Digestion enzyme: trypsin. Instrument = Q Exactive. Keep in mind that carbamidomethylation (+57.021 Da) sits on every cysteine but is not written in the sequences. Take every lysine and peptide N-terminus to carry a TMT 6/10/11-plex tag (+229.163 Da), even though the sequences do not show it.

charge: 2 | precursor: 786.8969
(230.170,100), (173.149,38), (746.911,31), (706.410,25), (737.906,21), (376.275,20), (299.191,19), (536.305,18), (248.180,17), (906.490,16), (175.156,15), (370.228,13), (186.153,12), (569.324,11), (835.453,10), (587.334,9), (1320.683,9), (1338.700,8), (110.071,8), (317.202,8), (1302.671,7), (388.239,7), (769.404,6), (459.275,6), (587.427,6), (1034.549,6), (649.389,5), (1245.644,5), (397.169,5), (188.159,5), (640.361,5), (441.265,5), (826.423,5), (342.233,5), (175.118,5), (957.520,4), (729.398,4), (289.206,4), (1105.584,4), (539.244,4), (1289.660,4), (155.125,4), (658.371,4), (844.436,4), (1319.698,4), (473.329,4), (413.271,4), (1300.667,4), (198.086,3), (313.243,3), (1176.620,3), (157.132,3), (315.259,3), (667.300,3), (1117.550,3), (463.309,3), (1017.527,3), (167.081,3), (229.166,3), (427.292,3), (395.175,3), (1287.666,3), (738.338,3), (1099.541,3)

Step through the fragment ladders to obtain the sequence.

The neutral mass calculated from the precursor m/z 786.8969 and charge 2+ is 1571.779 Da.

We read the y series from the C-terminus, starting from water plus a proton (19.018):
y1 376.275: +357.257 = K(+229.16)
y2 536.305: +160.030 = C(+57.02)
y3 649.389: +113.084 = L/I
y4 706.410: +57.021 = G
y5 835.453: +129.043 = E
y6 906.490: +71.037 = A
y7 1034.549: +128.059 = Q
y8 1105.584: +71.035 = A
y9 1176.620: +71.036 = A
From: last y ion; to: whole peptide (MH+); difference: 396.17 = S(+79.97) with the terminal +229.16

b ions: N-terminus first, starting mass one proton (1.007):
b1 397.169: +396.162 = S(+79.97) with the terminal +229.16
b3 539.244: +142.075 = a mass that would fit A + A
b4 667.300: +128.056 = Q
b5 738.338: +71.038 = A

This spectrum was matched to S[Phospho]AAQAEGLCK, which has a computed mass of 1571.778 Da. The mass differences alone cannot distinguish L from I.

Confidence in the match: 99%
Peak assignments:
230.170 → intact tag
370.228 → b2-H3PO4
376.275 → y1
397.169 → b1
441.265 → b3-H3PO4
536.305 → y2
539.244 → b3
569.324 → b4-H3PO4
640.361 → b5-H3PO4
649.389 → y3
667.300 → b4
706.410 → y4
737.906 → parent-H3PO4²⁺
738.338 → b5
769.404 → b6-H3PO4
826.423 → b7-H3PO4
835.453 → y5
906.490 → y6
1017.527 → y7-NH3
1034.549 → y7
1099.541 → b9-H3PO4
1105.584 → y8
1176.620 → y9